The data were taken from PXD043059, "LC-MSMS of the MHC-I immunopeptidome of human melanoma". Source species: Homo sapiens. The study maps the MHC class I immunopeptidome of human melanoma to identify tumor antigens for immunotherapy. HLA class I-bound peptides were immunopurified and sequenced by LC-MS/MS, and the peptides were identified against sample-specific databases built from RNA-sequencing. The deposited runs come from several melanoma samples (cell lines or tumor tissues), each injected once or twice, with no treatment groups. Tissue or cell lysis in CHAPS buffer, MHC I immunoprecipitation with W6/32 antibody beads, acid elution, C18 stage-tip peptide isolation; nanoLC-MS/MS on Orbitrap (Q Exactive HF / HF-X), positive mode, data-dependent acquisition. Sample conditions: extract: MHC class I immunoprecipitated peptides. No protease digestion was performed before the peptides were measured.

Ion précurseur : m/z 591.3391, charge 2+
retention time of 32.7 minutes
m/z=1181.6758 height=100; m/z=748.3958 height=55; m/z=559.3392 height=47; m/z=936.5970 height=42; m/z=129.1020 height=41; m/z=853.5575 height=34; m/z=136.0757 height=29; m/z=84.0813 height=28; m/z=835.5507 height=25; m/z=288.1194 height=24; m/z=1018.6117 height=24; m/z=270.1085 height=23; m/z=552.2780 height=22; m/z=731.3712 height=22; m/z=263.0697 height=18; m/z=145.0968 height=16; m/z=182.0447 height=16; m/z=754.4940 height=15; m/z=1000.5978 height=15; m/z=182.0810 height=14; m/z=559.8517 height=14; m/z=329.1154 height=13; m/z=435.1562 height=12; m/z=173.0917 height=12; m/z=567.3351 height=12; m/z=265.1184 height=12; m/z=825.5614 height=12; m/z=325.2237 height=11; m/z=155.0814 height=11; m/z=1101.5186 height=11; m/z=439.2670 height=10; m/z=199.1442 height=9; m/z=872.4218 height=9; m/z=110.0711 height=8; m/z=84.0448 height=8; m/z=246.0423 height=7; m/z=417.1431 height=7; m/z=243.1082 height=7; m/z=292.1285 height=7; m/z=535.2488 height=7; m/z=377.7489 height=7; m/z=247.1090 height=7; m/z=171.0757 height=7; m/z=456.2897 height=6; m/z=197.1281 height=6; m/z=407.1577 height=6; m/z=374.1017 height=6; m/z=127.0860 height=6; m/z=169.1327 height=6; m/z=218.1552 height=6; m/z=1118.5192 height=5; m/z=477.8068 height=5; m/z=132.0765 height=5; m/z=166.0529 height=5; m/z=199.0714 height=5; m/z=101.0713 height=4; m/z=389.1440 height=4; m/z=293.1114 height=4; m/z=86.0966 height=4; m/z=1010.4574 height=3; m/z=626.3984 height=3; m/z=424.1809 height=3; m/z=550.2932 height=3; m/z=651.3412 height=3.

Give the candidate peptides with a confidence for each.
RLVKEKVM(ox)Y
Conf.: 0.99

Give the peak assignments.
84.0448	imm(E-H2O)
84.0813	imm(K-NH3)
86.0966	imm(L/I)
136.0757	imm(Y)
182.0810	y1+
265.1184	y2-CH4SO+
329.1154	y2+
377.7489	b6++
559.3392	precursor-CH4SO++
626.3984	b5+
754.4940	b6+
825.5614	a7+
835.5507	b7-H2O+
853.5575	b7+
936.5970	b8-CH4SO+
1000.5978	b8+
1181.6758	precursor+
Probable co-eluting peptide: ATDM(ox)PVKNQY/2 at m/z 591.78, with b2+ 173.0917, b3+ 288.1194, y3+ 424.1809, b4+ 435.1562, y4+ 552.2780, y5+ 651.3412, y6+ 748.3958, y8+ 1010.4574